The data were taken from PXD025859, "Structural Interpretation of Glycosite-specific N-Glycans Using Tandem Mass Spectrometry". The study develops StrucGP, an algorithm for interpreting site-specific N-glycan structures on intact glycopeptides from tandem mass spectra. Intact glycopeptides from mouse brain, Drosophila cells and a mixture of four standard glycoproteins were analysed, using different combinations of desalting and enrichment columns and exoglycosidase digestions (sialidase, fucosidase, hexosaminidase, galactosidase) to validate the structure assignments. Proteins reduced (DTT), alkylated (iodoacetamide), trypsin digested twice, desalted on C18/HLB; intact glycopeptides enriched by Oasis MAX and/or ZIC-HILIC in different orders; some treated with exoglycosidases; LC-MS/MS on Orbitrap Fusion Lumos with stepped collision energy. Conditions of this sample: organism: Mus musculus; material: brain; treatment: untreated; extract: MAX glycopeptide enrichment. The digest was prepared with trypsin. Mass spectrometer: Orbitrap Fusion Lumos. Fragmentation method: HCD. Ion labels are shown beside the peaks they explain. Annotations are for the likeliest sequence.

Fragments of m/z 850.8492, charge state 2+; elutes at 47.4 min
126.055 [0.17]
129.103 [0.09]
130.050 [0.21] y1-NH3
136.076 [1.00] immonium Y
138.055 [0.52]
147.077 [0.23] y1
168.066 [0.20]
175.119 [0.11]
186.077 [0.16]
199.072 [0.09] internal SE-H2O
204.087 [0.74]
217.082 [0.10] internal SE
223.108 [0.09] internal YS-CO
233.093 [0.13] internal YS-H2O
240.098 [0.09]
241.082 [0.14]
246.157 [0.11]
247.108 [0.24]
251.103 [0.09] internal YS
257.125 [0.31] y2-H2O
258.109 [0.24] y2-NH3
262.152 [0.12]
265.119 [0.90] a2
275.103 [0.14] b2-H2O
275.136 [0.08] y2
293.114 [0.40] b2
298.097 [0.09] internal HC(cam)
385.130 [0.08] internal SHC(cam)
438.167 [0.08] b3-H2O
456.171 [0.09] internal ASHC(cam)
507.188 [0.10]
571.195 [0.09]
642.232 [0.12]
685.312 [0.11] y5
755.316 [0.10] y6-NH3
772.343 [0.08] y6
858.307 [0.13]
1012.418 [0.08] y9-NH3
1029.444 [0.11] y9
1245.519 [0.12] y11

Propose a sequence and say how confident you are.
1. EYYSEADASHC(cam)IQQ (secure)

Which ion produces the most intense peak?
The ion immonium Y gives the peak at m/z 136.076; it corresponds to the immonium ion of tyrosine.